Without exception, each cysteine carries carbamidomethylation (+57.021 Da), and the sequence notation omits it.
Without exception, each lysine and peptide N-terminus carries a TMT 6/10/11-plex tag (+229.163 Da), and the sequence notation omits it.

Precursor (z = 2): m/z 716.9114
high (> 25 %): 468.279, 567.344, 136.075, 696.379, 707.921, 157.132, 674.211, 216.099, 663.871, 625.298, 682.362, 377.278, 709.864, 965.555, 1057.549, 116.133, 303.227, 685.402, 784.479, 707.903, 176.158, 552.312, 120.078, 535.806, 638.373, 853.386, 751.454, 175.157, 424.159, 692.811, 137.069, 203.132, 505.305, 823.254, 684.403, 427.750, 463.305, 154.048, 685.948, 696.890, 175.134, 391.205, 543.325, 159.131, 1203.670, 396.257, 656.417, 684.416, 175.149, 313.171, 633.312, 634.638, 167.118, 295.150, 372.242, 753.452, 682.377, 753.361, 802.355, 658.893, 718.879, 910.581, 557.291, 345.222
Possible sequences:
1) THVDIFDK | 0.95
Mods: only the fixed ones
Explained intensity: 20%
Bond coverage: 5 of 7
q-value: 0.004
Protein: Uridine 5'-monophosphate synthase (HaLaN_18624, A0A699ZGK2)
Location: 356-363
Measured neutral mass: 1431.808 Da
Order not fixed by the main ion series: T1-H2, F6-D7
Fragment ions: 120.08: Imm-F, 303.23: a1, 468.28: b2, 567.34: b3, 638.37: y3, 682.38: b4, 707.90: p-H2O 2+, 751.45: y4, 965.56: y6, 1057.55: b7

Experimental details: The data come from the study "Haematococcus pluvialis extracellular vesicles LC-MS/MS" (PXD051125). Experimental condition: organism: Haematococcus pluvialis; material: extracellular vesicles from culture medium; treatment: high light (350 µmol/m2/s) and sodium acetate (45 mM) stress; extract: exosome protein extraction kit, tryptic peptides; method: TMT labelling, HPLC fractionation, LC-MS/MS. Enzyme used for proteolysis: trypsin.